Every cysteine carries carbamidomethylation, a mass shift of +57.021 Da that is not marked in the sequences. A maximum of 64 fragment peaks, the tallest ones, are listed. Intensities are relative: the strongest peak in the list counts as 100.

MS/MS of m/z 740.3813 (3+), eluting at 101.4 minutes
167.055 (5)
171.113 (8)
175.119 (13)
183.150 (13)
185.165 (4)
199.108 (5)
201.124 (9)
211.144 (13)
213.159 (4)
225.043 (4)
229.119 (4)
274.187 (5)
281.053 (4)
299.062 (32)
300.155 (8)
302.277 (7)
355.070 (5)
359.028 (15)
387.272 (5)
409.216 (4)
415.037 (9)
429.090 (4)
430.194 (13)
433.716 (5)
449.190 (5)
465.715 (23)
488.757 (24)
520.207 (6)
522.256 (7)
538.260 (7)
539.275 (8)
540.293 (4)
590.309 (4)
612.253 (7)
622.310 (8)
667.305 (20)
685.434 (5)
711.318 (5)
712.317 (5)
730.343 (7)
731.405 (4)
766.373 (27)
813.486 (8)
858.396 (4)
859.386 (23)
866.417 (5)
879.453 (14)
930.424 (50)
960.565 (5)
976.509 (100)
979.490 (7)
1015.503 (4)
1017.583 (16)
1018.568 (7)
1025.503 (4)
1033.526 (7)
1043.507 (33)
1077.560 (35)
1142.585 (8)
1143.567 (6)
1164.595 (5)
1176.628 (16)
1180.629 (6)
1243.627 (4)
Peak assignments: {"175.119": "y1 +R", "409.216": "y3 +FS", "538.260": "y4 +E", "667.305": "y5 +E", "766.373": "y6 +V", "879.453": "y7 +L", "976.509": "y8 +P", "488.757": "y8++", "1077.560": "y9 +T", "539.275": "y9++", "1176.628": "y10 +V", "520.207": "b4", "730.343": "b6 +PL", "859.386": "b7 +E", "430.194": "b7++", "930.424": "b8 +A", "465.715": "b8++", "1043.507": "b9 +L", "522.256": "b9++", "1142.585": "b10 +V", "1243.627": "b11 +T", "622.310": "b11++", "979.490": "b17++", "1025.503": "b9-H2O", "183.150": "int. PL-CO", "185.165": "int. LV-CO", "199.108": "int. TP", "201.124": "int. VT", "211.144": "int. PL", "213.159": "int. LV", "229.119": "int. VE"}
Best candidate: KEM[Oxidation]DPLEALVTPLVEEFSR (confident)
Chemical formula: C98H159N23O33S
Monoisotopic mass: 2218.1191 Da
Error: +1.3 ppm
Matched intensity: 69%
Cleavages seen: 14 of 18
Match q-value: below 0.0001
Protein match: Hypothetcal protein (Esi_0155_0013, D8LFZ3)
Observed mass: 2218.122 Da
Order taken from the database: K1-D4, P5-L6
Looks chimeric with: LGEYGFQNALIVR [z=2] - b2 171.113, y2 274.187, b3 300.155, y3 387.272, y6 685.434, y8 960.565, y9 1017.583

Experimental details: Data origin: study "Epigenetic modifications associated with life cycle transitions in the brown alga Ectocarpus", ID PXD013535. The sample was prepared from Ectocarpus siliculosus. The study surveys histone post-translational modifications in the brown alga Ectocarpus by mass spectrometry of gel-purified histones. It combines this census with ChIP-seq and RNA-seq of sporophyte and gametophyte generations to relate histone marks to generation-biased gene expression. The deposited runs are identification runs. Sample conditions: strain: Ec32; material: histones from isolated nuclei; extract: acid-extracted histones, SDS-PAGE gel band, protease digest. Peptides were generated by digestion with trypsin. Spectra from Q Exactive HF-X, fragmentation method HCD.